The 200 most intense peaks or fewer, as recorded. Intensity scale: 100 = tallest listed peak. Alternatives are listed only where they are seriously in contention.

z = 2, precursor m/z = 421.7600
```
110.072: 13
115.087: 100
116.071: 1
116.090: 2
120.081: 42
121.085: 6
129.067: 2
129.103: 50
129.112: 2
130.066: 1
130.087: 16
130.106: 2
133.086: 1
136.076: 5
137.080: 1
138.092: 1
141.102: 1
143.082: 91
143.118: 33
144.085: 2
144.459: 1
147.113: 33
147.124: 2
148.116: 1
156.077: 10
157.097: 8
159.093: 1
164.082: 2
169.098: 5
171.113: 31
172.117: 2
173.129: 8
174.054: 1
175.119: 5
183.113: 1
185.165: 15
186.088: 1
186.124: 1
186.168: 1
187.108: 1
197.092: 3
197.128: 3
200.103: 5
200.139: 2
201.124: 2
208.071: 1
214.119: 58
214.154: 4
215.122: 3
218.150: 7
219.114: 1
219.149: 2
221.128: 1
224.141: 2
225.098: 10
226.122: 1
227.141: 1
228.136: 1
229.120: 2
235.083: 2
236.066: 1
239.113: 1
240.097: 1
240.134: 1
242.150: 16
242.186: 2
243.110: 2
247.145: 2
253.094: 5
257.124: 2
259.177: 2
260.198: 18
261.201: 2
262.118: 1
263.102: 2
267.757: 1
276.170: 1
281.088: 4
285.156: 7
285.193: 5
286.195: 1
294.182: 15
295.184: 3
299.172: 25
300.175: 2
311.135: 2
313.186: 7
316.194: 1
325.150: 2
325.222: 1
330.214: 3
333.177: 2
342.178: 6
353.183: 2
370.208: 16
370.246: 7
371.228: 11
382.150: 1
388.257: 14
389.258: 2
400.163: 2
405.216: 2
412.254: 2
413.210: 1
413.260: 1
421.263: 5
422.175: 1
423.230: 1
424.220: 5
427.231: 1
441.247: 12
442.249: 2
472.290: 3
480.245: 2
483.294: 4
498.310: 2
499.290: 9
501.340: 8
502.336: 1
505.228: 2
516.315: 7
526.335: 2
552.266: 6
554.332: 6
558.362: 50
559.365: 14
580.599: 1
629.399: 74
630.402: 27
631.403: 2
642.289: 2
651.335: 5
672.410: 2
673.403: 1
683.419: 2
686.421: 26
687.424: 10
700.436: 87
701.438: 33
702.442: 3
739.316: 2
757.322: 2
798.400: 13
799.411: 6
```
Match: (carb)-VAAGLQIK
Confidence: 99%
Calculated monoisotopic mass: 841.5022 Da
Mass error: +3.9 ppm
Intensity explained: 69%
Backbone bonds with an ion: 7 of 7
Precursor neutral mass: 841.505 Da
Order not shown by the fragments: none
Ion assignments:
* 115.087 = a1
* 116.090 = a1 isotope
* 129.067 = int(AG)
* 129.103 = y1-H2O
* 130.087 = y1-NH3
* 143.082 = b1
* 143.118 = int(GL-CO)
* 144.085 = b1 isotope
* 147.113 = y1
* 148.116 = y1 isotope
* 171.113 = int(GL)
* 172.117 = int(GL) isotope
* 186.124 = a2
* 200.103 = int(AAG)
* 214.119 = b2
* 214.154 = int(LQ-CO)
* 215.122 = b2 isotope
* 242.150 = int(LQ)
* 242.186 = y2-H2O
* 260.198 = y2
* 261.201 = y2 isotope
* 285.156 = b3
* 299.172 = int(GLQ)
* 300.175 = int(GLQ) isotope
* 313.186 = int(AAGL)
* 342.178 = b4
* 370.208 = int(AGLQ)
* 370.246 = y3-H2O
* 371.228 = y3-NH3
* 388.257 = y3
* 389.258 = y3 isotope
* 412.254 = int(GLQI)
* 501.340 = y4
* 558.362 = y5
* 559.365 = y5 isotope
* 629.399 = y6
* 630.402 = y6 isotope
* 631.403 = y6 2nd isotope
* 700.436 = y7
* 701.438 = y7 isotope
* 702.442 = y7 2nd isotope

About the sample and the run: The sample was prepared from Homo sapiens. Conditions of this sample: strain: HEK293T; material: cells; method: Q Exactive, data-dependent MS/MS. Protein cleavage by trypsin. Method used for fragmentation: HCD.